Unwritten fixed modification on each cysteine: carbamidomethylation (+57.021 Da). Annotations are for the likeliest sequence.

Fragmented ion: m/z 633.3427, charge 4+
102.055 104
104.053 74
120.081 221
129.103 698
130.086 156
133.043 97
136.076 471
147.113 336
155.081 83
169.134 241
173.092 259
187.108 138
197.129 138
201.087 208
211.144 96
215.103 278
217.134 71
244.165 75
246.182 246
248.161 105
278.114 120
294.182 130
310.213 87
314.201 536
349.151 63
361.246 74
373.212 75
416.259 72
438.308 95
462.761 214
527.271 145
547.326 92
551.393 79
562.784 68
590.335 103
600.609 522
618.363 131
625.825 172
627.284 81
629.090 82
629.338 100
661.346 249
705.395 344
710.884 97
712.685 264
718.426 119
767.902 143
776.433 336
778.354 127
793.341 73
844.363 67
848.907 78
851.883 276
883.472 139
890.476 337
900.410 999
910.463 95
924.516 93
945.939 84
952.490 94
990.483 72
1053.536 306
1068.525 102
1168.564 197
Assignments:
147.113 y1 +K
244.165 y2 +P
314.201 y5^2 +LRN
625.825 y10^2
661.346 y11^2 +A
710.884 y12^2 +V
767.902 y13^2 +N
910.463 y16^2 +GDL
990.483 y17^2 +C
438.308 b4
551.393 b5 +L
883.472 b8 +CGD
952.490 b17^2
129.103 y1-18
130.086 y1-17
211.144 b4-17^2
629.090 p-17^4
310.213 internal-PLV
102.055 immonium E
133.043 immonium C(cam)
629.338 p-17^4+i
Rank 1: KPLVLCGDLNVAHEEIDLRNPK
ID confidence: firm, 99%
Other candidates: none found
Chemical formula: C110H184N32O34S | Precursor error: +1.7 ppm | Share of listed intensity explained: 30% | Backbone bonds with an ion: 11 of 21 | Protein: DNA repair nuclease/redox regulator APEX1 (Apex1, P28352) | Protein positions: 202-223 | Organism: Mus musculus | Observed mass: 2529.342 Da | Order taken from the database: K1-V4, G7-D8, H13-D17, L18-N20

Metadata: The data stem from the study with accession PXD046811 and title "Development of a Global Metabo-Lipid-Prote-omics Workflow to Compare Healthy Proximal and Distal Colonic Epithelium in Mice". Sampled organism(s): Mus musculus. The protein sample was treated with trypsin for digestion. For these measurements the instrument was Q Exactive HF-X and fragmentation was done by HCD.